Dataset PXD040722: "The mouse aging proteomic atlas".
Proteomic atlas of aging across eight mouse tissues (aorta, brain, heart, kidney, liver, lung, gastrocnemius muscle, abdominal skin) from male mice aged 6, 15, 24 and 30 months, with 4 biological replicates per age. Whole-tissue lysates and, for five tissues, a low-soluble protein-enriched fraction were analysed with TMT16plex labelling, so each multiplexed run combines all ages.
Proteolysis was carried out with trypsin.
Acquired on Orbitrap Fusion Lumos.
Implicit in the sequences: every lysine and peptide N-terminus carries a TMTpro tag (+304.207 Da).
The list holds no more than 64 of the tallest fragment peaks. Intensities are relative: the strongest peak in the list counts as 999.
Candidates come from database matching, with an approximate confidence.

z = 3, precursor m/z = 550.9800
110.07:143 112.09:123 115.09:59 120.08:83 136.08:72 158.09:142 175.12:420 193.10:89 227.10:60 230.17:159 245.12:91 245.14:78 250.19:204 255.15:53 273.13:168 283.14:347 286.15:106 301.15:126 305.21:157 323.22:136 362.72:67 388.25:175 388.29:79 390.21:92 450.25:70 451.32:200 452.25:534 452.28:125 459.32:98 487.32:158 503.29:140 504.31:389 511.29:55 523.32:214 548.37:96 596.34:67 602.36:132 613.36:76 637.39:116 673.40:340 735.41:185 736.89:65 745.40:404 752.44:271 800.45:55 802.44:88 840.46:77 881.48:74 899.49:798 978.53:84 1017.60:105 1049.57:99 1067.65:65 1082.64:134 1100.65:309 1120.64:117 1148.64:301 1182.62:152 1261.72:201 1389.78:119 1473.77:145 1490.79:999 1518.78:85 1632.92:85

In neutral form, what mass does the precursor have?
Neutral mass = 3 × (m/z − 1.00728) = 1649.918 Da.

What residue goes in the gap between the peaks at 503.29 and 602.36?
For a gap of 99.07, the match is valine (V), with residue mass 99.07.

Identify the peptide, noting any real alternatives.
  FGSRPEAVIQSR | firm

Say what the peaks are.
ion	m/z
immonium R-NH3	112.09
immonium F	120.08
y1-NH3	158.09
y1	175.12
y2-NH3	245.12
tag ion	305.21
y3	390.21
y8++	450.25
b1	452.28
y4	503.29
b3	596.34
y5	602.36
y6	673.40
b4-NH3	735.41
b4	752.44
y7	802.44
y8-H2O	881.48
y8	899.49
b6	978.53
b7	1049.57
a8	1120.64
b8	1148.64
y11-NH3	1182.62
b9	1261.72
b10	1389.78

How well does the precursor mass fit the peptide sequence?
Theory gives m/z 550.9797; the error is then +0.5 ppm.